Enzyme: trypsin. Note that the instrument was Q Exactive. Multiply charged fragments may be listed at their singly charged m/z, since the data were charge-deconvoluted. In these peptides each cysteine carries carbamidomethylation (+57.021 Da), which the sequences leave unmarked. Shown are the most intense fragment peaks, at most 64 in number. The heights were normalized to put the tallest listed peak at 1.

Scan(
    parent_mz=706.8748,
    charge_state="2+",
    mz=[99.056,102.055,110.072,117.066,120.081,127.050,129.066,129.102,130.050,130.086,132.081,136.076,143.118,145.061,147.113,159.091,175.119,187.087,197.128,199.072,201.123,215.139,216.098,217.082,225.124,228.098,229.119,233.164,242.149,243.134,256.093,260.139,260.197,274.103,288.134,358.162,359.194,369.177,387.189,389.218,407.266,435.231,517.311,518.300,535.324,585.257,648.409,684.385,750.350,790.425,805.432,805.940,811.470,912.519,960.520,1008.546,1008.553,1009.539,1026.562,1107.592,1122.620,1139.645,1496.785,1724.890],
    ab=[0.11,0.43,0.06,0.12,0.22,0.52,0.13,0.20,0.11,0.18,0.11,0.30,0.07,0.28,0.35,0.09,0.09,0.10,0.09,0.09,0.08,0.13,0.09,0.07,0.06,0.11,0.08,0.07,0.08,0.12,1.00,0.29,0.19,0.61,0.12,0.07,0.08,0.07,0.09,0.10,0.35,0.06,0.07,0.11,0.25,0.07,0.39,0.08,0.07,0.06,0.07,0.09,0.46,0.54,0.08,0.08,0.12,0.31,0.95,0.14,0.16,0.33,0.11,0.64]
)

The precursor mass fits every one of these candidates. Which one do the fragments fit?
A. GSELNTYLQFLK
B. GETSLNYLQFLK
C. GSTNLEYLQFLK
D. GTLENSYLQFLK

GSELNTYLQFLK (A).

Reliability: very strong
Fragment ions: 256.093 [b_3-H2O]; 1026.562 [y_8]; 274.103 [b_3]; 912.519 [y_7]; 127.050 [b_2-H2O]; 811.470 [y_6]; 102.055 [imm. E]; 648.409 [y_5]; 407.266 [y_3]; 147.113 [y_1]; 1139.645 [y_9]; 1009.539 [y_8-NH3]; 136.076 [imm. Y]; 145.061 [b_2]; 535.324 [y_4]; 120.081 [imm. F]; 129.102 [y_1-H2O]; 260.197 [y_2]; 130.086 [y_1-NH3]; 1122.620 [y_9-NH3]; 215.139 [int EL-CO]; 1008.553 [y_8-H2O]; 117.066 [a_2]; 243.134 [int EL]; 518.300 [y_4-NH3]; 389.218 [int LQF]; 387.189 [b_4]; 199.072 [int SE-H2O]; 216.098 [int NT]; 242.149 [int LQ]; 359.194 [a_4]; 217.082 [int SE]; 585.257 [b_6-NH3]; 517.311 [y_4-H2O]; 369.177 [b_4-H2O]; 225.124 [int EL-H2O]